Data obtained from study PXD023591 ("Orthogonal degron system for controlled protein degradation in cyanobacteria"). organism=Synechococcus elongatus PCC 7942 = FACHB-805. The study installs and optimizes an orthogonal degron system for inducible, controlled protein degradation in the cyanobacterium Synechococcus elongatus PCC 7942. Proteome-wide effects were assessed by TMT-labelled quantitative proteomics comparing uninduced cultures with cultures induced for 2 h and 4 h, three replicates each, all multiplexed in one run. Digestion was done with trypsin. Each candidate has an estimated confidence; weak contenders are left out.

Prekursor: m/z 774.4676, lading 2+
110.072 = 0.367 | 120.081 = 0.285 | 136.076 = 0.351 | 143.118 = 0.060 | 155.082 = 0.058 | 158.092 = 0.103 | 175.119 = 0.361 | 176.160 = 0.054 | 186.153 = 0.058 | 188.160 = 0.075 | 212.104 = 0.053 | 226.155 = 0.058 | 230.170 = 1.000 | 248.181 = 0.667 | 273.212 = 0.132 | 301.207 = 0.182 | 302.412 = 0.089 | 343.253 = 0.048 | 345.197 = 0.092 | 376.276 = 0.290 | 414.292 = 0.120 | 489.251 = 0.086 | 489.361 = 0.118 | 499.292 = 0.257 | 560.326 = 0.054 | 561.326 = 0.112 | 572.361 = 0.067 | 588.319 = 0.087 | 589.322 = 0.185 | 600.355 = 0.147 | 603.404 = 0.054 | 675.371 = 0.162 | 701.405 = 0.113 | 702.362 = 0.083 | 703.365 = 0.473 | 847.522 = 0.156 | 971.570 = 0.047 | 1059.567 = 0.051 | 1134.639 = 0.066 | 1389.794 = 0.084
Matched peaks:
376.276 y1 +K[+229.1629]
489.361 y2 +I
603.404 y3 +N
847.522 y5 +PF
1134.639 y8 +GET
301.207 b1 +[+229.1629]-A
414.292 b2 +L
600.355 b4 +GE
701.405 b5 +T
1059.567 b8 +PFN
273.212 a1
572.361 a4
120.081 Imm-F
230.170 intact tag
What it could be:
1. [+229.1629]-ALGETPFNIK[+229.1629] [99%]
Modifications: a TMT 6/10/11-plex tag on the N-terminus and a TMT 6/10/11-plex tag on K10 | Elemental formula: C66[13C]8H120N14[15N]2O19 | Theoretical neutral mass: 1546.9125 Da | Bonds covered: 7 of 9 | Organism: Synechococcus elongatus | Order not shown by the fragments: G3-E4, P6-F7